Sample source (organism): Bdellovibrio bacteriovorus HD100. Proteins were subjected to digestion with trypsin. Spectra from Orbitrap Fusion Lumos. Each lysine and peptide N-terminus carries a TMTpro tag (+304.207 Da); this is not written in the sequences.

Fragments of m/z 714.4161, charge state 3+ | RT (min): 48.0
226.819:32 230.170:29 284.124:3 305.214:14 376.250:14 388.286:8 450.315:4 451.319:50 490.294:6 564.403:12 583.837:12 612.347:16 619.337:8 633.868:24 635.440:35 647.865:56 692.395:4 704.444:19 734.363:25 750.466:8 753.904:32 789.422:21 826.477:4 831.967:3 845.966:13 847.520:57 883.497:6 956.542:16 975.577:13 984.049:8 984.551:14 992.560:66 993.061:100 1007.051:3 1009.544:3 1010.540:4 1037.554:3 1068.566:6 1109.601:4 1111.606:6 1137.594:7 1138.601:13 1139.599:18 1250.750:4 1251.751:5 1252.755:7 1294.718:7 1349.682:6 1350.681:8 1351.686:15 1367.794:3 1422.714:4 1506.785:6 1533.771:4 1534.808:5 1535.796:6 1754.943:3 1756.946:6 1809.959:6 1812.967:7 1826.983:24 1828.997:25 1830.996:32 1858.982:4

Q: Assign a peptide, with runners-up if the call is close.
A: ANEDKGAPDAIK (99%)

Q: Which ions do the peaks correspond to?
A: y1 (451.319), y2 (564.403), y3 (635.440), y4 (750.466), y5 (847.520), y7 (975.577), y8++ (704.444), y10++ (826.477), y11++ (883.497), b1 (376.250), b2 (490.294), b3 (619.337), b4 (734.363), b5++ (583.837), b6++ (612.347), b7 (1294.718), b7++ (647.865), b9++ (753.904), b10++ (789.422), b11++ (845.966), int APD (284.124), whole tag (305.214)

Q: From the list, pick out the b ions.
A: b1, b2, b3, b4, b5, b6, b7, b9, b10 and b11.

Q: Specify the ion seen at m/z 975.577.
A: m/z 975.577 corresponds to y7, i.e. the last 7 residues (GAPDAIK), charge 1+.

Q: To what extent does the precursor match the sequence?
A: Theoretical m/z 714.4176; mass error -2.1 ppm.

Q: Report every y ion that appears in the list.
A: y1, y2, y3, y4, y5, y7, y8, y10 and y11.